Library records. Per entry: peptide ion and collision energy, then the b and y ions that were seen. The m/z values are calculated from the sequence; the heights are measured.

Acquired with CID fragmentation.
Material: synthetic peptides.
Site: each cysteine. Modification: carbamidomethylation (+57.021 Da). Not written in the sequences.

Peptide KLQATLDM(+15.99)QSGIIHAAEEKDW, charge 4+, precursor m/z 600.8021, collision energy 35
<pre>
185.6261 0.1 b3²⁺
205.0972 1.6 y1
221.1446 0.4 b4²⁺
242.1863 2.4 b2
271.6685 0.1 b5²⁺
289.1345 0.1 y4²⁺
320.1241 1.5 y2
328.2105 0.6 b6²⁺
329.1506 0.2 y8³⁺
370.2449 8.9 b3
385.7240 1.0 b7²⁺
404.5400 0.7 y10³⁺
423.5472 0.7 y11³⁺
424.6929 1.8 y7²⁺
441.2820 7.2 b4
448.2191 1.1 y3
452.5579 2.0 y12³⁺
459.2417 18.8 b8²⁺
493.2223 4.1 y8²⁺
495.2440 7.6 y13³⁺
523.2710 14.6 b9²⁺
542.3297 12.9 b5
549.7643 11.8 y9²⁺
565.6346 2.8 b16³⁺
566.7870 18.2 b10²⁺
577.2617 10.3 y4
582.5981 20.3 y15³⁺
606.3064 2.1 y10²⁺
608.6489 2.0 b17³⁺
620.2928 7.0 y16³⁺
634.8171 54.5 y11²⁺
651.8397 2.9 b12²⁺
653.9754 7.0 y17³⁺
655.4138 12.8 b6
677.6544 6.1 y18³⁺
678.3331 100.0 y12²⁺
694.3614 0.6 b19³⁺
706.3043 3.1 y5
708.3818 1.9 b13²⁺
720.3406 5.0 y19³⁺
732.7037 2.0 b20³⁺
742.3624 39.8 y13²⁺
758.0353 2.6 y20³⁺
770.4407 15.4 b7
776.9113 3.6 b14²⁺
777.3414 3.6 y6
812.4298 0.5 b15²⁺
815.8801 6.7 y14²⁺
847.9484 0.8 b16²⁺
848.3785 2.6 y7
873.3936 5.6 y15²⁺
912.4697 0.4 b17²⁺
917.4761 5.1 b8
929.9356 0.6 y16²⁺
976.9910 0.3 b18²⁺
980.4595 0.3 y17²⁺
985.4374 0.9 y8
1045.5347 0.5 b9
1080.0073 0.1 y19²⁺
1098.5215 0.1 y9
1098.5519 0.1 b20²⁺
1132.5667 0.1 b10
1136.5493 0.1 y20²⁺
1189.5881 0.1 b11
1211.6055 0.1 y10
1268.6270 0.1 y11
1302.6722 0.1 b12
</pre>

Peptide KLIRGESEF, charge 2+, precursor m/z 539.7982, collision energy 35
<pre>
166.0863 8.1 y1
242.1863 2.7 b2
256.1894 0.3 b4²⁺
295.1288 1.0 y2
349.2214 2.3 b6²⁺
355.2704 2.7 b3
382.1609 3.6 y3
392.7374 5.6 b7²⁺
457.2587 100.0 b8²⁺
475.7507 0.9 y8²⁺
511.2035 10.2 y4
511.3715 10.2 b4
568.2249 1.8 y5
568.3929 1.8 b5
697.4355 17.5 b6
724.3260 9.9 y6
784.4676 4.4 b7
837.4101 39.9 y7
913.5101 19.7 b8
950.4942 44.9 y8
</pre>

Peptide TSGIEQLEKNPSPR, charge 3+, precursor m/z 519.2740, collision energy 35
<pre>
175.1190 0.6 y1
189.0870 6.4 b2
228.6319 5.7 y4²⁺
246.1084 1.3 b3
272.1717 1.6 y2
285.6534 1.8 y5²⁺
349.7008 3.7 y6²⁺
359.1925 4.5 b4
359.2037 4.5 y3
414.2221 1.7 y7²⁺
456.2565 23.7 y4
470.7642 2.3 y8²⁺
488.2351 1.8 b5
493.7613 2.4 b9²⁺
534.7935 1.9 y9²⁺
550.7828 6.4 b10²⁺
570.2994 7.4 y5
599.3091 21.7 b11²⁺
599.3148 21.7 y10²⁺
616.2937 1.2 b6
642.8251 0.8 b12²⁺
655.8568 8.3 y11²⁺
684.3675 100.0 y12²⁺
691.3515 0.2 b13²⁺
698.3944 0.5 y6
727.8835 12.8 y13²⁺
729.3777 3.4 b7
827.4370 0.2 y7
858.4203 3.9 b8
940.5211 0.1 y8
986.5153 2.1 b9
1068.5796 0.1 y9
1100.5582 1.2 b10
</pre>

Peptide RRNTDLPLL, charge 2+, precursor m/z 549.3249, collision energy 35
<pre>
245.1860 7.1 y2
264.6537 2.9 b4²⁺
313.2095 10.5 b2
322.1672 81.9 b5²⁺
342.2387 35.6 y3
378.7092 21.6 b6²⁺
427.2356 21.6 b7²⁺
427.2524 21.6 b3
455.3228 100.0 y4
471.2744 1.2 y8²⁺
483.7776 32.8 b8²⁺
528.3001 6.7 b4
570.3497 0.1 y5
643.3270 84.1 b5
671.3974 0.8 y6
756.4111 12.6 b6
785.4404 0.7 y7
853.4639 0.1 b7
941.5414 1.3 y8
966.5479 0.5 b8
</pre>